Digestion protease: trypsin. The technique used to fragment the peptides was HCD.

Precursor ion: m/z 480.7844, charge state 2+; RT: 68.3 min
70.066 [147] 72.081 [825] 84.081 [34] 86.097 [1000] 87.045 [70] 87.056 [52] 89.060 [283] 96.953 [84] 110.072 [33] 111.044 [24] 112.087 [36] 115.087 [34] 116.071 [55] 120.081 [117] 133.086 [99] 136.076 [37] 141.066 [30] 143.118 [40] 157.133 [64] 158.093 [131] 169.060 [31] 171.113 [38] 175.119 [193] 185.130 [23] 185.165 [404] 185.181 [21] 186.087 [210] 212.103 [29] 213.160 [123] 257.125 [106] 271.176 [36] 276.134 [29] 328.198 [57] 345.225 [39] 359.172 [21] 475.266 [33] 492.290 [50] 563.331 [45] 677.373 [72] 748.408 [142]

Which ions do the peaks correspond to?
y1 at 175.119, y3 at 345.225, y4 at 492.290, y5 at 563.331, y6 at 677.373, y7 at 748.408, b2 at 213.160, y1-17 at 158.093, y2-17 at 271.176, y3-17 at 328.198, y4-17 at 475.266, a2 at 185.165, int. GL-28 at 143.118, int. LA-28 at 157.133, int. GL at 171.113, int. LA at 185.130, int. AN at 186.087, int. ANA at 257.125, int. AFG at 276.134, Imm-V at 72.081, Imm-L/I at 86.097, Imm-N at 87.056, Imm-R-17 at 112.087, Imm-F at 120.081

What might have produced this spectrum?
VLANAFGLR
How sure: near certain

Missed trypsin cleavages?
There are none.

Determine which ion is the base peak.
m/z 86.097 is identified as Imm-L/I, representing the immonium ion of leucine or isoleucine.